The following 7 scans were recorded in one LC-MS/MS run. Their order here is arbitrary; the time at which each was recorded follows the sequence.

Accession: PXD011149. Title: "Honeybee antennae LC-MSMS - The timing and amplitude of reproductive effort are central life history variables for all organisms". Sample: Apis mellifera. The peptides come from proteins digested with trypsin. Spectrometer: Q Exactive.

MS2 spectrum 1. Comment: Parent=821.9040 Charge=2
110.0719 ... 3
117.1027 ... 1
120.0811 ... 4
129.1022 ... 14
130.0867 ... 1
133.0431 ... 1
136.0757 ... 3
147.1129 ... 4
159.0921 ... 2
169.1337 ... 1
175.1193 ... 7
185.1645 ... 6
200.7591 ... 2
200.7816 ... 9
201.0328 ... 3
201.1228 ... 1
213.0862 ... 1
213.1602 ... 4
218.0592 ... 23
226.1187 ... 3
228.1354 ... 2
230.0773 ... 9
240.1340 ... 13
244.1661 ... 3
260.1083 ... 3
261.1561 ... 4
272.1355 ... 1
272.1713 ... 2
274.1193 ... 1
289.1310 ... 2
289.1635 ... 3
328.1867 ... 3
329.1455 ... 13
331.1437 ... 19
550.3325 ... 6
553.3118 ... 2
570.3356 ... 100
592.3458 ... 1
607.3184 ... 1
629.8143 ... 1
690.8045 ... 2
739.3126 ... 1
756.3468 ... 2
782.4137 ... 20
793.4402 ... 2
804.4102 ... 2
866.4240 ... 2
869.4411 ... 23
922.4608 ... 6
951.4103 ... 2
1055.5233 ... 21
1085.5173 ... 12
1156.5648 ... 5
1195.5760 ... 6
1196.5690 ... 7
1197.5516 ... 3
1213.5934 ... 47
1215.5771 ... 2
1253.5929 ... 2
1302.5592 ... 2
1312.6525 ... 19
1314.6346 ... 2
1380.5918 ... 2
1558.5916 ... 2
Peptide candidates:
1. GC(+57.02)LVGTWSPDPAINR (0.99)
What each peak is:
- 133.0431: Imm-C(cam)
- 159.0921: Imm-W
- 175.1193: y1
- 185.1645: internal-LV-CO
- 213.0862: internal-PD
- 213.1602: internal-LV
- 218.0592: b2
- 228.1354: internal-IN
- 272.1355: y2-NH3
- 274.1193: internal-C(+57.02)L
- 289.1635: y2
- 331.1437: b3
- 553.3118: y5-NH3
- 570.3356: y5
- 756.3468: b7-H2O
- 782.4137: y7
- 869.4411: y8
- 1055.5233: y9
- 1156.5648: y10
- 1195.5760: y11-H2O
- 1196.5690: y11-NH3
- 1213.5934: y11
- 1312.6525: y12
tR = 50.5 min

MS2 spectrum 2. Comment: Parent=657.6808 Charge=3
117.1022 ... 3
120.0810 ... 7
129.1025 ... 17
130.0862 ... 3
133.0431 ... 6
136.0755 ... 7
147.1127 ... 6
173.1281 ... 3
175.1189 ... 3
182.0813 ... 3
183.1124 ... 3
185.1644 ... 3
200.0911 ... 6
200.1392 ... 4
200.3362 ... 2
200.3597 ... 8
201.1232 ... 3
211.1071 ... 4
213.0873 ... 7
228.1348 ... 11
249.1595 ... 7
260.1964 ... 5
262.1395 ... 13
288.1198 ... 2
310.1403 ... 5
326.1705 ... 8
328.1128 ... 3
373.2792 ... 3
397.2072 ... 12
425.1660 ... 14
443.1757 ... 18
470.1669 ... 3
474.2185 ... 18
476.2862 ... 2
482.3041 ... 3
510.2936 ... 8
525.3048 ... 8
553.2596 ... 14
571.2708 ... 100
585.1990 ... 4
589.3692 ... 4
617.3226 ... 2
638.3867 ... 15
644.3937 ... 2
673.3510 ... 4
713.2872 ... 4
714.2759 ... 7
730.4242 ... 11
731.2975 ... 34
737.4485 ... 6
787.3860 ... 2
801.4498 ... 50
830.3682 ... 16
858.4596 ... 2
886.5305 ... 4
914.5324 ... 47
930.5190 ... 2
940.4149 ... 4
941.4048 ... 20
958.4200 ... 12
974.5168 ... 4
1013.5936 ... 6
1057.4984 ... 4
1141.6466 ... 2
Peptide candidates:
1. YLKPDIALVQVC(+57.02)PPDDK (0.99)
What each peak is:
- 129.1025: y1-H2O
- 130.0862: y1-NH3
- 133.0431: Imm-C(cam)
- 136.0755: Imm-Y
- 147.1127: y1
- 200.1392: internal-VQ-CO
- 213.0873: internal-PD
- 228.1348: internal-VQ
- 249.1595: a2
- 262.1395: y2
- 310.1403: internal-PPD
- 326.1705: internal-PDI
- 328.1128: internal-PDD
- 397.2072: internal-PDIA
- 425.1660: internal-PPDD
- 470.1669: internal-C(+57.02)PPD
- 474.2185: y4
- 510.2936: internal-PDIAL
- 553.2596: y5-H2O
- 571.2708: y5
- 617.3226: b5
- 713.2872: y6-H2O
- 714.2759: y6-NH3
- 731.2975: y6
- 801.4498: b7
- 830.3682: y7
- 914.5324: b8
- 940.4149: y8-H2O
- 941.4048: y8-NH3
- 958.4200: y8
- 1013.5936: b9
- 1057.4984: y9
- 1141.6466: b10
tR = 54.2 min

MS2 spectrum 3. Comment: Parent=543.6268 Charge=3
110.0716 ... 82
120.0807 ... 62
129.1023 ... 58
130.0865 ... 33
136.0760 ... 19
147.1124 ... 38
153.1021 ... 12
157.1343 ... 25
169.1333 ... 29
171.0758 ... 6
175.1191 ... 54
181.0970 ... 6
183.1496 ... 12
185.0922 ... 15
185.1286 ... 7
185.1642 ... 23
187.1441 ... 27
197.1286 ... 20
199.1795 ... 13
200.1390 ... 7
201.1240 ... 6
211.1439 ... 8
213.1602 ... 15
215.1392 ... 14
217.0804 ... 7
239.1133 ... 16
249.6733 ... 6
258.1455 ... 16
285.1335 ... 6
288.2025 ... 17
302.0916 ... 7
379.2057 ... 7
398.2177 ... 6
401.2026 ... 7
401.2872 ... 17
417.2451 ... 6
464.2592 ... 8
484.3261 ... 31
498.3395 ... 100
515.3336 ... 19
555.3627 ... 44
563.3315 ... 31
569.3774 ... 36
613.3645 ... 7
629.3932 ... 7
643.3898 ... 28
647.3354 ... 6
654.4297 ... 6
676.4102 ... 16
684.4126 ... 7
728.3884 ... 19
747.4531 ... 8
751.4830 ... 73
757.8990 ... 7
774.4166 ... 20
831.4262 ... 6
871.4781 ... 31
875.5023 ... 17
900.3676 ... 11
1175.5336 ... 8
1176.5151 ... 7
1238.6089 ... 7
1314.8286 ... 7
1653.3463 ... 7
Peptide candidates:
1. IFHTVTTTDDPIIR (0.99)
What each peak is:
- 110.0716: Imm-H
- 120.0807: Imm-F
- 175.1191: y1
- 249.6733: y4++
- 288.2025: y2
- 398.2177: b3
- 401.2872: y3
- 498.3395: y4
- 613.3645: y5
- 728.3884: y6
tR = 37.8 min

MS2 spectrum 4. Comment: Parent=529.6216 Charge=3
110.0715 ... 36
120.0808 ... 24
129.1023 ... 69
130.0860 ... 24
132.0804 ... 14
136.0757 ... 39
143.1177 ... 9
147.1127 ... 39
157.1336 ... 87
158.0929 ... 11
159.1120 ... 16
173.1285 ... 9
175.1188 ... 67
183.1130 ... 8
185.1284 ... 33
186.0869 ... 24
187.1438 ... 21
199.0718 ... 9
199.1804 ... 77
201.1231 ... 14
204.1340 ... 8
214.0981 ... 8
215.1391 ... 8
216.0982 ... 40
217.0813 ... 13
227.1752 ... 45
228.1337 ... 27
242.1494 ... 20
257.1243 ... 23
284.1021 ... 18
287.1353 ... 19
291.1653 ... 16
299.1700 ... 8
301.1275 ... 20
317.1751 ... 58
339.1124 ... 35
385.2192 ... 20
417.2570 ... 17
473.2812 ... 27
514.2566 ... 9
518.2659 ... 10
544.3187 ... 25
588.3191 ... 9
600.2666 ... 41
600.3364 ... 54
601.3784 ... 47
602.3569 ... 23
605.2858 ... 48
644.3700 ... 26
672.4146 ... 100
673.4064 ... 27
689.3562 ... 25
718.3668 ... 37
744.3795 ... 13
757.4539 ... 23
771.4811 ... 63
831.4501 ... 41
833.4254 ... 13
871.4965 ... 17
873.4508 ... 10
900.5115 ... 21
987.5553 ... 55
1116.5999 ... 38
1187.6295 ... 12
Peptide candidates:
1. ALTNAESEVAALNRK (0.99)
What each peak is:
- 129.1023: y1-H2O
- 130.0860: y1-NH3
- 147.1127: y1
- 157.1336: a2
- 185.1284: b2
- 242.1494: internal-VAA
- 287.1353: internal-TNA
- 299.1700: internal-ALN
- 417.2570: y3
- 601.3784: y5
- 672.4146: y6
- 771.4811: y7
- 987.5553: y9
- 1116.5999: y10
- 1187.6295: y11
tR = 32.7 min

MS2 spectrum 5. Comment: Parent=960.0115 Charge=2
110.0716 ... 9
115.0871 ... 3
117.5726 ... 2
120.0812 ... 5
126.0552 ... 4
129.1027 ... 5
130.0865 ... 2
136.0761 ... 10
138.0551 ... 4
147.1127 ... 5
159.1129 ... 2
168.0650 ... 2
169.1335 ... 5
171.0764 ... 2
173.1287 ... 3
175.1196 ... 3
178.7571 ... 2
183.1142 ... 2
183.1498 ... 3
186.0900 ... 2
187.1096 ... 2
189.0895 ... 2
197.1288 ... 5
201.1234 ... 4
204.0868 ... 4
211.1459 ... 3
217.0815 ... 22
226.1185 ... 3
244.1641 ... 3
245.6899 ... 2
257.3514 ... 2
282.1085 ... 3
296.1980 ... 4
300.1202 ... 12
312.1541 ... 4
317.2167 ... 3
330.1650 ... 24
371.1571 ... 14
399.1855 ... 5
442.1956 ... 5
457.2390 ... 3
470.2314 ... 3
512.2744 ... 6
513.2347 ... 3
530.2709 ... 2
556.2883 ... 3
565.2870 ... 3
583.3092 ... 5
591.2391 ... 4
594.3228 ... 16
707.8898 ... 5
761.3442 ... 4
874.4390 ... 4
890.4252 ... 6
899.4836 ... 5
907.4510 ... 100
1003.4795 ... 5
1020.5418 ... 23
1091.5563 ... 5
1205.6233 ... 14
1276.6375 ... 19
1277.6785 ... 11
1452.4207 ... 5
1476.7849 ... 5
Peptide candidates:
1. SELLSLANALPTDNYGIK (0.99)
What each peak is:
- 129.1027: y1-H2O
- 130.0865: y1-NH3
- 136.0761: Imm-Y
- 147.1127: y1
- 173.1287: internal-LS-CO
- 183.1142: internal-LS-H2O
- 183.1498: internal-LP-CO
- 189.0895: a2
- 201.1234: internal-LS
- 211.1459: internal-LP
- 217.0815: b2
- 312.1541: b3-H2O
- 317.2167: y3
- 330.1650: b3
- 512.2744: b5-H2O
- 591.2391: internal-PTDNY
- 594.3228: y5
- 890.4252: y8-NH3
- 899.4836: b9
- 907.4510: y8
- 1020.5418: y9
- 1091.5563: y10
- 1205.6233: y11
- 1276.6375: y12
- 1476.7849: y14
tR = 82.3 min

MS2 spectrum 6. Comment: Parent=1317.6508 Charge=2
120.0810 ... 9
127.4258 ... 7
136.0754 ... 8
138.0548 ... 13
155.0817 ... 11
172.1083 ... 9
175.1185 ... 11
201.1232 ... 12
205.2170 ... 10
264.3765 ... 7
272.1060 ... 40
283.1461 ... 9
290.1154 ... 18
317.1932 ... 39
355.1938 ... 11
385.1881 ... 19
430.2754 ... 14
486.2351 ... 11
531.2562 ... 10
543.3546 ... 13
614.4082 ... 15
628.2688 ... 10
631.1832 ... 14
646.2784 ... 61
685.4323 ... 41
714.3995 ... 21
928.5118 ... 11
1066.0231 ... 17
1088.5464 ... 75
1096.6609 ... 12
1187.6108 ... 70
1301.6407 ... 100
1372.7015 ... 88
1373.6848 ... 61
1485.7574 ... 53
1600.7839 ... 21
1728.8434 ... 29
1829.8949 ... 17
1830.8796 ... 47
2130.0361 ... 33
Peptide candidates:
1. MASLTPGFTGADIANVC(+57.02)NEAALIAAR (0.99)
What each peak is:
- 120.0810: Imm-F
- 155.0817: internal-PG
- 175.1185: y1
- 201.1232: internal-SL
- 272.1060: b3-H2O
- 290.1154: b3
- 317.1932: y3
- 385.1881: b4-H2O
- 430.2754: y4
- 486.2351: b5-H2O
- 531.2562: internal-PGFTGA
- 543.3546: y5
- 614.4082: y6
- 685.4323: y7
- 928.5118: y9
- 1066.0231: y21++
- 1088.5464: y10
- 1187.6108: y11
- 1301.6407: y12
- 1372.7015: y13
- 1485.7574: y14
- 1600.7839: y15
- 1728.8434: y17
- 1829.8949: y18
tR = 94.1 min

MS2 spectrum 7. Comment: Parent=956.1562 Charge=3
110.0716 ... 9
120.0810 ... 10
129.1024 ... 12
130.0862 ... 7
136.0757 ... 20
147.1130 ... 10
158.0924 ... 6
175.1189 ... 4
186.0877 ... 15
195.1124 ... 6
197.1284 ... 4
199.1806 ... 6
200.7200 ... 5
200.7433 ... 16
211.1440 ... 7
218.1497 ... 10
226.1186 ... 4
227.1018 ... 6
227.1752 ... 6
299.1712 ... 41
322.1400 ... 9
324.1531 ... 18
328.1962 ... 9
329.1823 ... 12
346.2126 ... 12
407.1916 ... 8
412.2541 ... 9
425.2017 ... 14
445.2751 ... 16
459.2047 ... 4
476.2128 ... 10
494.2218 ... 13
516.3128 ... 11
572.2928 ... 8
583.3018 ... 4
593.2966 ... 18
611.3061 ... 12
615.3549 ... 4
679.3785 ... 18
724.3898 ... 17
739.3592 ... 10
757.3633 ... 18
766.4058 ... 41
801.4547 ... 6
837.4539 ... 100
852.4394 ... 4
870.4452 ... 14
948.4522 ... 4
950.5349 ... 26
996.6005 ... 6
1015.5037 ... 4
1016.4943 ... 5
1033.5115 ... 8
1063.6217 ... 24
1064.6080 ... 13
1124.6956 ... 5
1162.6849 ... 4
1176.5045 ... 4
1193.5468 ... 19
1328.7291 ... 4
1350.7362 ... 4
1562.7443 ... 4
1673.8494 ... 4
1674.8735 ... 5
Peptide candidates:
1. NAILTDEIYC(+57.02)PPETSVLLASYAVQAK (0.99)
What each peak is:
- 129.1024: y1-H2O
- 130.0862: y1-NH3
- 136.0757: Imm-Y
- 147.1130: y1
- 158.0924: a2
- 186.0877: b2
- 195.1124: internal-PP
- 199.1806: internal-IL-CO
- 218.1497: y2
- 227.1018: internal-PE
- 227.1752: internal-IL
- 299.1712: b3
- 322.1400: internal-ASY
- 324.1531: internal-PPE
- 328.1962: y3-H2O
- 329.1823: y3-NH3
- 346.2126: y3
- 412.2541: b4
- 425.2017: internal-PPET
- 445.2751: y4
- 459.2047: internal-LTDE
- 516.3128: y5
- 611.3061: b6-NH3
- 679.3785: y6
- 739.3592: b7-H2O
- 757.3633: b7
- 766.4058: y7
- 837.4539: y8
- 852.4394: b8-H2O
- 870.4452: b8
- 950.5349: y9
- 1015.5037: b9-H2O
- 1016.4943: b9-NH3
- 1033.5115: b9
- 1063.6217: y10
- 1162.6849: y11
- 1176.5045: b10-NH3
- 1193.5468: b10
- 1350.7362: y13
tR = 100.1 min